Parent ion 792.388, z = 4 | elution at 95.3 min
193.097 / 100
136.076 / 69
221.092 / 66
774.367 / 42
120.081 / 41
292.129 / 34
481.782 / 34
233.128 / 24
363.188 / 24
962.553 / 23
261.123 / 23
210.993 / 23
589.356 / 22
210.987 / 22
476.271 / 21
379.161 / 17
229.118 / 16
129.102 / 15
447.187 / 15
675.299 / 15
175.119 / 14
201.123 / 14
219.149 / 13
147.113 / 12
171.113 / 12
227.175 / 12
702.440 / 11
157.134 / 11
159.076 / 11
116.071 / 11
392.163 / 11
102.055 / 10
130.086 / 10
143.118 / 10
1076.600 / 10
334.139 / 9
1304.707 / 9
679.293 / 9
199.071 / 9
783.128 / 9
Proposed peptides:
  GYASPYMITDSDKMEAVLDNPYILITDK isolated at M+3	0.75
  GYASPYMVTDSDKMEAVLENPYILITDK isolated at M+3	0.10
Different peptides fit this precursor.
Fragment ions (best match):
147.113 → y_1
363.188 → y_3
476.271 → y_4
589.356 → y_5
702.440 → y_6
962.553 → y_8
481.782 → y_8^2
1076.600 → y_9
1304.707 → y_11
221.092 → b_2
292.129 → b_3
379.161 → b_4
129.102 → y_1-H2O
130.086 → y_1-NH3
193.097 → a_2
143.118 → AV-CO internal
159.076 → AS internal
171.113 → AV internal
201.123 → LD-CO internal
227.175 → IL internal
229.118 → LD internal
233.128 → PY-CO internal
261.123 → PY internal
392.163 → PYM internal
102.055 → E immonium
136.076 → Y immonium

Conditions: Species: Bacillus subtilis subsp. subtilis str. 168. In-cell DSSO crosslinking, lysis, insoluble debris fraction, tryptic digestion, SCX enrichment/fractionation then peptide SEC; LC-MS/MS on Q Exactive HF with Ultimate 3000 UHPLC. Digestion protease: trypsin. The experiment used Q Exactive HF as its mass spectrometer.